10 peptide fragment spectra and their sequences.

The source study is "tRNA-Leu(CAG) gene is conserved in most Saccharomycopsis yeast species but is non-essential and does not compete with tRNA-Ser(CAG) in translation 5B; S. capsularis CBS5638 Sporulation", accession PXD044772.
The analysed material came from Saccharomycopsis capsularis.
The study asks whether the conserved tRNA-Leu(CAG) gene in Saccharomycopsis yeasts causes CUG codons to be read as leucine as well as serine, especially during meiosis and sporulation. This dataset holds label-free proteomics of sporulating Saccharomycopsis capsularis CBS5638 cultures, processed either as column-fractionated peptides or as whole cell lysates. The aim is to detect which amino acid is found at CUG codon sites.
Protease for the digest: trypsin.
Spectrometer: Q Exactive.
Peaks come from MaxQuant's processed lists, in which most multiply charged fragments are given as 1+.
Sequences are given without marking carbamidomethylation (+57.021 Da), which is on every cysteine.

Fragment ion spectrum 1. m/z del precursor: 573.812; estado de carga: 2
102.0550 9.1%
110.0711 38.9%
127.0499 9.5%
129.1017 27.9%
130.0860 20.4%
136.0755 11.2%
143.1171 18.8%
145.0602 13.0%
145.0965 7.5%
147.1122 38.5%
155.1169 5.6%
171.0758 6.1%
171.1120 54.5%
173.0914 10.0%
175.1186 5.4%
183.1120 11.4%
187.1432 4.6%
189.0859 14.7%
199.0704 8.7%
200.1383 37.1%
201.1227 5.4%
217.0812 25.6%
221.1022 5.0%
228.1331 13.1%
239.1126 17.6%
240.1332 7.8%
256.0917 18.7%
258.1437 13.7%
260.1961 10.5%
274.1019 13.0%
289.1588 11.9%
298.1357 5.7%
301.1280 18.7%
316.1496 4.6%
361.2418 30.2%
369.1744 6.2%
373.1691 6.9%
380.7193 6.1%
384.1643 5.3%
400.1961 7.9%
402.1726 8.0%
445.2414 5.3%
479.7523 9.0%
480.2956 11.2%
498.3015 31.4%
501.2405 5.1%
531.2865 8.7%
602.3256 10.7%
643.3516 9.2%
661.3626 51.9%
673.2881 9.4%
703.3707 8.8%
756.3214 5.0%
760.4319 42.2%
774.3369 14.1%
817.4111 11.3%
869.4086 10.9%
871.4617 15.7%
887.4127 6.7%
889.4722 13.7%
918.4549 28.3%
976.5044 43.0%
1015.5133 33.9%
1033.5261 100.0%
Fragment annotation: 102.0550 is immonium E; 110.0711 is immonium H; 127.0499 is GS-18 internal; 129.1017 is y1-18; 130.0860 is y1-17; 136.0755 is immonium Y; 143.1171 is a2; 145.0602 is GS internal; 147.1122 is y1; 171.1120 is b2; 189.0859 is SE-28 internal; 199.0704 is SE-18 internal; 217.0812 is SE internal; 221.1022 is HT-18 internal; 239.1126 is HT internal; 240.1332 is b3-18; 256.0917 is GSE-18 internal; 258.1437 is b3; 260.1961 is y2; 274.1019 is GSE internal; 298.1357 is SEV-18 internal; 301.1280 is YH internal; 316.1496 is SEV internal; 361.2418 is y3; 369.1744 is b4-18; 373.1691 is GSEV internal; 380.7193 is y6^2; 384.1643 is YHT-18 internal; 400.1961 is VYH internal; 402.1726 is YHT internal; 445.2414 is y7^2; 479.7523 is y8-18^2; 480.2956 is y4-18; 498.3015 is y4; 501.2405 is VYHT internal; 643.3516 is y5-18; 661.3626 is y5; 760.4319 is y6; 869.4086 is b8-18; 871.4617 is y7-18; 889.4722 is y7; 976.5044 is y8; 1015.5133 is y9-18; 1033.5261 is y9
Rank 1: IGSEVYHTLK
How sure: very strong
Close rivals: none
PTMs: none | Calculated mass: 1145.6081 Da

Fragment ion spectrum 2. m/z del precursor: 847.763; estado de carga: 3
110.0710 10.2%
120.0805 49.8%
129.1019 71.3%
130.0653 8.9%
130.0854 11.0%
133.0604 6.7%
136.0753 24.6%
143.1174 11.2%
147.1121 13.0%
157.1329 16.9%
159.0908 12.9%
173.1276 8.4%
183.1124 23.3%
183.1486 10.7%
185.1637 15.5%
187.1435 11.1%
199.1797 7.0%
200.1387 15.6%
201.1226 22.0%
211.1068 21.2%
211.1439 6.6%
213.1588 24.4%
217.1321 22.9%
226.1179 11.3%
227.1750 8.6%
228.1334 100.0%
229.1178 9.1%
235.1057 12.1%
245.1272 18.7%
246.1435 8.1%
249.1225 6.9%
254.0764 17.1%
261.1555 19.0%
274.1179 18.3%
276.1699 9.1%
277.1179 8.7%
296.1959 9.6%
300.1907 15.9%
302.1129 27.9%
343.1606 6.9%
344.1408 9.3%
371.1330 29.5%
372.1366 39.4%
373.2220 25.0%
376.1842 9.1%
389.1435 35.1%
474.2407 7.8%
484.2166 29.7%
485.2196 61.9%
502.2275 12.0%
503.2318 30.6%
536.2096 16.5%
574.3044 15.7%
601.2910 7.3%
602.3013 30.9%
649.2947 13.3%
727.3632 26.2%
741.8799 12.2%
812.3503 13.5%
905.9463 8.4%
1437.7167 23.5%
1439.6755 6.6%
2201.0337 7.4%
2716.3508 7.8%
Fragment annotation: 120.0805 is immonium F; 129.1019 is y1-18; 130.0854 is y1-17; 136.0753 is immonium Y; 147.1121 is y1; 200.1387 is a2; 211.1068 is b2-17; 228.1334 is b2; 261.1555 is y2; 343.1606 is NID internal; 373.2220 is PFK internal; 376.1842 is y3; 536.2096 is y4; 649.2947 is y5; 812.3503 is y6; 1437.7167 is y12; 2201.0337 is y18
Rank 1: LNIDFEPFKPINTSLYLCDNK
How sure: strong
Close rivals: none
PTMs: only the fixed ones | Calculated mass: 2540.2621 Da

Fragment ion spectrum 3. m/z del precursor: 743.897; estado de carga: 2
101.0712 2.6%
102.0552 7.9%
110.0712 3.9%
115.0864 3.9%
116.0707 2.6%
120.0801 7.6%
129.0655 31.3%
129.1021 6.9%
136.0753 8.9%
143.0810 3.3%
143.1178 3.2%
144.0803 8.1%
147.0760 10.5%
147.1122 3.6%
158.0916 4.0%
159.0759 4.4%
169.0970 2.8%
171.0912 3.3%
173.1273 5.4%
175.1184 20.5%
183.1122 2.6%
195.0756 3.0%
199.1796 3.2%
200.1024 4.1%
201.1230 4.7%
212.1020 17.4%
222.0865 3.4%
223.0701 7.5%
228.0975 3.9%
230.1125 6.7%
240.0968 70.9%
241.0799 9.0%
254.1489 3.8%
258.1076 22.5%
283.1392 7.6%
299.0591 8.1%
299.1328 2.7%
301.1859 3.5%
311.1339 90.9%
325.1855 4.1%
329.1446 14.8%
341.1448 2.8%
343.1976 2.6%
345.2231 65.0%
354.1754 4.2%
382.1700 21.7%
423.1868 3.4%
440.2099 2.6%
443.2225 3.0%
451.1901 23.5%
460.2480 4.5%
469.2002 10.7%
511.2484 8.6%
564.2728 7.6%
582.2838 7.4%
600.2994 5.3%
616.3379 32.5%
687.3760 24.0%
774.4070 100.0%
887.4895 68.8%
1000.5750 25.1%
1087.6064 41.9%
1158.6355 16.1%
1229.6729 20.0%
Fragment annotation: 101.0712 is immonium Q; 102.0552 is a1; 115.0864 is AA-28 internal; 143.0810 is AA internal; 158.0916 is y1-17; 159.0759 is AS internal; 173.1273 is SL-28 internal; 175.1184 is y1; 183.1122 is SL-18 internal; 200.1024 is QA internal; 201.1230 is SL internal; 230.1125 is a2; 240.0968 is b2-18; 241.0799 is b2-17; 258.1076 is b2; 311.1339 is b3-18; 329.1446 is b3; 343.1976 is AASL internal; 345.2231 is y3; 382.1700 is b4-18; 443.2225 is y4-17; 460.2480 is y4; 469.2002 is b5-18; 582.2838 is b6-18; 600.2994 is b6; 616.3379 is y6; 774.4070 is y8; 887.4895 is y9; 1000.5750 is y10; 1087.6064 is y11; 1158.6355 is y12; 1229.6729 is y13
Rank 1: EQAASLIASGVDGLR
How sure: strong
Close rivals: EQAASLISAGVDGLR - very weak
PTMs: none | Calculated mass: 1485.7787 Da

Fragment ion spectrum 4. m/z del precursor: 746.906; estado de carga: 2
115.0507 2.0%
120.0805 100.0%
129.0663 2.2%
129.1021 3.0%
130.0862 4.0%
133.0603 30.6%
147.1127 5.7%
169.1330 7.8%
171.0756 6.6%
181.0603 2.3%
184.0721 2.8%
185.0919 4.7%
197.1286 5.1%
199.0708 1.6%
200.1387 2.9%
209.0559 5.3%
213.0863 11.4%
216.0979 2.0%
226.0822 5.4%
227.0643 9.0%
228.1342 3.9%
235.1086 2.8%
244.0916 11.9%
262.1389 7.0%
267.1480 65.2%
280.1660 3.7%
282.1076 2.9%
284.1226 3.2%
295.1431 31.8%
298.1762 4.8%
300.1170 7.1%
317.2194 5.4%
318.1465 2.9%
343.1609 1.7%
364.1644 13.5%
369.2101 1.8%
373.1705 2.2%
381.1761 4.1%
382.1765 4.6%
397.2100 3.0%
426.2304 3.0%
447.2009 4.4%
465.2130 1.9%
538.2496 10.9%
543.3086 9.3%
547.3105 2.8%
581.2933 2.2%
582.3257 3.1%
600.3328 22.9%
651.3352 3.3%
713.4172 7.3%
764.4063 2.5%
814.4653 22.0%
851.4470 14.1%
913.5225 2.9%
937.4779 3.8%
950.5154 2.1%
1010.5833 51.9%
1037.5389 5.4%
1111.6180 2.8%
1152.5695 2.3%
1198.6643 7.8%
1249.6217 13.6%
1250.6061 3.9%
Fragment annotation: 120.0805 is immonium F; 129.1021 is y1-18; 130.0862 is y1-17; 147.1127 is y1; 235.1086 is FS internal; 267.1480 is a2; 284.1226 is GPE internal; 295.1431 is b2; 364.1644 is b3-18; 369.2101 is TLGP internal; 382.1765 is b3; 397.2100 is LGPE internal; 465.2130 is b4-18; 547.3105 is y11-18^2; 913.5225 is y9; 1010.5833 is y10; 1111.6180 is y11; 1198.6643 is y12
Rank 1: FFSTPITLGPEGVK
How sure: strong
Close rivals: none
PTMs: none | Calculated mass: 1491.7973 Da

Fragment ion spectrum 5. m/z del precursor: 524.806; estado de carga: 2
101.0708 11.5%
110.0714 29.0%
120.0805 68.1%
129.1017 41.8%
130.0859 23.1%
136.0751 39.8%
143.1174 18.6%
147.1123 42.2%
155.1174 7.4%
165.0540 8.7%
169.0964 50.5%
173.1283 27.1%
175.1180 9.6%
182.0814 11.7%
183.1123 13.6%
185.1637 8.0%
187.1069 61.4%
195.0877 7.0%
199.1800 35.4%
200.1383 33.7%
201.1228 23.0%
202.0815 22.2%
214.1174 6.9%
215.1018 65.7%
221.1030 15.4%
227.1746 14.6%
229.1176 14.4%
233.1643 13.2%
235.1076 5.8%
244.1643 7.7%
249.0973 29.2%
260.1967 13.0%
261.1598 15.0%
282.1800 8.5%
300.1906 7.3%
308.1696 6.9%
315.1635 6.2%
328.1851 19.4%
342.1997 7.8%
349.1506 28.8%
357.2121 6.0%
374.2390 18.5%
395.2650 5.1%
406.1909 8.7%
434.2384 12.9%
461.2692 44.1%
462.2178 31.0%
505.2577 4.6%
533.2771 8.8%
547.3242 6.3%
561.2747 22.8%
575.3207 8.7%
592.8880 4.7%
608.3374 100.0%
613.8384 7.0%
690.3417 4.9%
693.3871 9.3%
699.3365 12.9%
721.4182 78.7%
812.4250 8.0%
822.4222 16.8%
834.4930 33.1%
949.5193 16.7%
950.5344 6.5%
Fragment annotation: 120.0805 is immonium F; 129.1017 is y1-18; 130.0859 is y1-17; 147.1123 is y1; 187.1069 is a2; 199.1800 is IL-28 internal; 201.1228 is DI-28 internal; 202.0815 is SN internal; 215.1018 is b2; 227.1746 is IL internal; 229.1176 is DI internal; 233.1643 is LF-28 internal; 235.1076 is FS internal; 260.1967 is y2; 261.1598 is LF internal; 300.1906 is a3; 315.1635 is SNI internal; 328.1851 is b3; 342.1997 is DIL internal; 349.1506 is FSN internal; 357.2121 is y3-17; 374.2390 is y3; 461.2692 is y4; 608.3374 is y5; 721.4182 is y6; 949.5193 is y8
Rank 1: VDILFSNIK
How sure: very strong
Close rivals: none
PTMs: none | Calculated mass: 1047.5964 Da

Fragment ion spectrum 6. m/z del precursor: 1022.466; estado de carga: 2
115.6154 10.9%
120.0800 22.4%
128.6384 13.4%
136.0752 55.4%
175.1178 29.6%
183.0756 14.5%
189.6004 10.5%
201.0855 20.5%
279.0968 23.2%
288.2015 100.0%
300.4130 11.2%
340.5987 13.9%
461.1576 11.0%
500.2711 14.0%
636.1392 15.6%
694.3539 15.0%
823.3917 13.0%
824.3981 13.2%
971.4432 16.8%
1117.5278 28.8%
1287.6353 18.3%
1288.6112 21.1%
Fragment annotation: 120.0800 is immonium F; 136.0752 is immonium Y; 175.1178 is y1; 183.0756 is b2-18; 201.0855 is b2; 279.0968 is YD internal; 288.2015 is y2; 461.1576 is b4-18; 500.2711 is y4; 694.3539 is y6; 823.3917 is y7; 824.3981 is y7 13C; 1117.5278 is y9; 1287.6353 is y11
Rank 1: EAYDMFGIFFEGHPDLR
How sure: strong
Close rivals: none
PTMs: none | Calculated mass: 2042.9196 Da

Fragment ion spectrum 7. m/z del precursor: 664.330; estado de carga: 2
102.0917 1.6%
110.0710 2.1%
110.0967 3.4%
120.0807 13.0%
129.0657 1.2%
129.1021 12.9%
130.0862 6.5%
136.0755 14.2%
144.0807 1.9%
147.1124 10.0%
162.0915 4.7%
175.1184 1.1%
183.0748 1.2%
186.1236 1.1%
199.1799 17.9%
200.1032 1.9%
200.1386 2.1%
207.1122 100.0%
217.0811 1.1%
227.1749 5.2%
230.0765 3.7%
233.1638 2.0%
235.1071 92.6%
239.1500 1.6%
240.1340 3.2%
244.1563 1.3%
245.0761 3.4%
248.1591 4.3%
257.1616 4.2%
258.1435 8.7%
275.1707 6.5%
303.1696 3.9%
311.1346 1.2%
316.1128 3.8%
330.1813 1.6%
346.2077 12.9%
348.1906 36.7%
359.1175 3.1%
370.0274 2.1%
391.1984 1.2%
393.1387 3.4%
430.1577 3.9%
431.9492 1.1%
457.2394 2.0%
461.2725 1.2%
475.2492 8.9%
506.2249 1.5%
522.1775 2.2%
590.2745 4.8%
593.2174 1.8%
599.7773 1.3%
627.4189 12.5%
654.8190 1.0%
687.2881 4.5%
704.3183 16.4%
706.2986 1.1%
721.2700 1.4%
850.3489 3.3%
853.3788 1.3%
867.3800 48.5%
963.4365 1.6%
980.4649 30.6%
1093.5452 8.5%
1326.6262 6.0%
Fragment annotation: 120.0807 is immonium F; 129.1021 is y1-18; 130.0862 is y1-17; 136.0755 is immonium Y; 147.1124 is y1; 199.1799 is II-28 internal; 200.1032 is AQ internal; 207.1122 is a2; 217.0811 is DE-28 internal; 227.1749 is II internal; 230.0765 is ND internal; 235.1071 is b2; 245.0761 is DE internal; 257.1616 is y2-18; 258.1435 is y2-17; 275.1707 is y2; 316.1128 is DEA internal; 330.1813 is b3-18; 346.2077 is y3; 348.1906 is b3; 359.1175 is NDE internal; 391.1984 is IYN internal; 393.1387 is YND internal; 430.1577 is NDEA internal; 457.2394 is y4-18; 461.2725 is b4; 475.2492 is y4; 506.2249 is IYND internal; 522.1775 is YNDE internal; 590.2745 is y5; 687.2881 is y6-17; 704.3183 is y6; 850.3489 is y7-17; 867.3800 is y7; 963.4365 is y8-17; 980.4649 is y8; 1093.5452 is y9
Rank 1: SFIIYNDEAQK
How sure: very strong
Close rivals: none
PTMs: none | Calculated mass: 1326.6456 Da

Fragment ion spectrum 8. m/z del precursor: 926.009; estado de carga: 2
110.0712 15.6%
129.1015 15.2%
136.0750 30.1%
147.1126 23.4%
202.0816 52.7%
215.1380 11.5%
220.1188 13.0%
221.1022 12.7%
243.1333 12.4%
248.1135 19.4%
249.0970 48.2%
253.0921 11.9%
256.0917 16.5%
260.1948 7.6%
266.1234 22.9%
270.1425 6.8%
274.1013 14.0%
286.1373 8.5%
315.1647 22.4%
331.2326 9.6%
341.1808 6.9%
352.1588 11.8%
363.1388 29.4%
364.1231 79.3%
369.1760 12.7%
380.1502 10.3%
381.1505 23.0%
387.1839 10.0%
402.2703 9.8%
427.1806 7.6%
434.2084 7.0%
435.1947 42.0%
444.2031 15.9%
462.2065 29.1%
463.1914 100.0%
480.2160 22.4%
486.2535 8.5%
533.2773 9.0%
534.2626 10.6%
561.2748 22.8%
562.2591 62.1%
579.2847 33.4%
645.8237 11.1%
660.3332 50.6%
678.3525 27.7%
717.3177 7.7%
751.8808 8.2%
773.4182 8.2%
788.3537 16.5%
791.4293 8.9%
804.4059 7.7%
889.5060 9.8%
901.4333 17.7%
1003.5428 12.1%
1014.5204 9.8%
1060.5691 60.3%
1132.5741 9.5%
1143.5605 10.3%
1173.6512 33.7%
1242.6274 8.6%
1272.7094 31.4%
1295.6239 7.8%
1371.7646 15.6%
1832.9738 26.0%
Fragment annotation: 110.0712 is immonium H; 129.1015 is y1-18; 136.0750 is immonium Y; 147.1126 is y1; 248.1135 is b2-18; 249.0970 is b2-17; 253.0921 is HD internal; 260.1948 is y2; 266.1234 is b2; 331.2326 is y3; 352.1588 is HDV internal; 363.1388 is b3-18; 364.1231 is b3-17; 381.1505 is b3; 402.2703 is y4; 462.2065 is b4-18; 463.1914 is b4-17; 480.2160 is b4; 561.2748 is b5-18; 562.2591 is b5-17; 579.2847 is b5; 660.3332 is b6-18; 678.3525 is b6; 751.8808 is b16-18^2; 773.4182 is b7-18; 791.4293 is b7; 889.5060 is y9; 1003.5428 is y11; 1060.5691 is y12; 1173.6512 is y13; 1272.7094 is y14; 1371.7646 is y15
Rank 1: QHDVVVIGGGPGGYIAAIK
How sure: very strong
Close rivals: none
PTMs: none | Calculated mass: 1850.0050 Da

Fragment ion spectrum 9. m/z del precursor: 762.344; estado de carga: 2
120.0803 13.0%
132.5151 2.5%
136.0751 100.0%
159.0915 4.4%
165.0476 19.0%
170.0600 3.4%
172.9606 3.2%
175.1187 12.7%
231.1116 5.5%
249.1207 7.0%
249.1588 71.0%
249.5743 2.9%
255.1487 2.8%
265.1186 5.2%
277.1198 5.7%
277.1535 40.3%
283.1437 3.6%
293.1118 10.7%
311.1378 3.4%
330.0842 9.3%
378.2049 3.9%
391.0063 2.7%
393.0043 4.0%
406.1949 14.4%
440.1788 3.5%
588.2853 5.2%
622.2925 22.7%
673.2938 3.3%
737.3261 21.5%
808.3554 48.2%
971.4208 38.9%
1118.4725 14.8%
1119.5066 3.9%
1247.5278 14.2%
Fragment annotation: 120.0803 is immonium F; 136.0751 is immonium Y; 175.1187 is y1; 249.1588 is a2; 265.1186 is YE-28 internal; 277.1535 is b2; 283.1437 is FY-28 internal; 293.1118 is YE internal; 311.1378 is FY internal; 378.2049 is a3; 406.1949 is b3; 440.1788 is YEF internal; 622.2925 is y5; 737.3261 is y6; 808.3554 is y7; 971.4208 is y8; 1118.4725 is y9; 1247.5278 is y10
Rank 1: LYEFYADCSSIR
How sure: very strong
Close rivals: none
PTMs: only the fixed ones | Calculated mass: 1522.6762 Da

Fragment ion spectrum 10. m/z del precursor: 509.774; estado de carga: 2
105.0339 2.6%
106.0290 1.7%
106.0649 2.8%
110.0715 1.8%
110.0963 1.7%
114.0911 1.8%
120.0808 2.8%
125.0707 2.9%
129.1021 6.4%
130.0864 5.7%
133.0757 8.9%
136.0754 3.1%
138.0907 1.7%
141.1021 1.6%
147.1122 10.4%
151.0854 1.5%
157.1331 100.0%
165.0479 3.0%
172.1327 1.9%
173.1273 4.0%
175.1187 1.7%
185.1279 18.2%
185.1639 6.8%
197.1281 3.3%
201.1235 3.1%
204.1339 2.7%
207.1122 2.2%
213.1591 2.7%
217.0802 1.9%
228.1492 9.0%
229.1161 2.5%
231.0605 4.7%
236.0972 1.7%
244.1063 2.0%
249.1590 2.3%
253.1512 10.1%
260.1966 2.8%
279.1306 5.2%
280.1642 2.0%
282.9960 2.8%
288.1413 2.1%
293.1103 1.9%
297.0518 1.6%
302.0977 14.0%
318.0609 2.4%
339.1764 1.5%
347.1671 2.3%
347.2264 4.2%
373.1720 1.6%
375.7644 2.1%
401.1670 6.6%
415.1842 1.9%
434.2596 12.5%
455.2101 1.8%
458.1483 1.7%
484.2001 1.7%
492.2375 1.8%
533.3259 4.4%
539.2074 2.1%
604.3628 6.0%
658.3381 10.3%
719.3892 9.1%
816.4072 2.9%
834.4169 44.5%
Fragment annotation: 129.1021 is y1-18; 130.0864 is y1-17; 147.1122 is y1; 157.1331 is a2; 173.1273 is SI-28 internal; 185.1279 is b2; 201.1235 is SI internal; 229.1161 is ID internal; 231.0605 is DD internal; 260.1966 is y2; 302.0977 is DDA internal; 347.2264 is y3; 373.1720 is DAVS internal; 401.1670 is DDAV internal; 415.1842 is b4; 434.2596 is y4; 533.3259 is y5; 604.3628 is y6; 719.3892 is y7; 816.4072 is y8-18; 834.4169 is y8
Rank 1: AIDDAVSSIK
How sure: very strong
Close rivals: none
PTMs: none | Calculated mass: 1017.5342 Da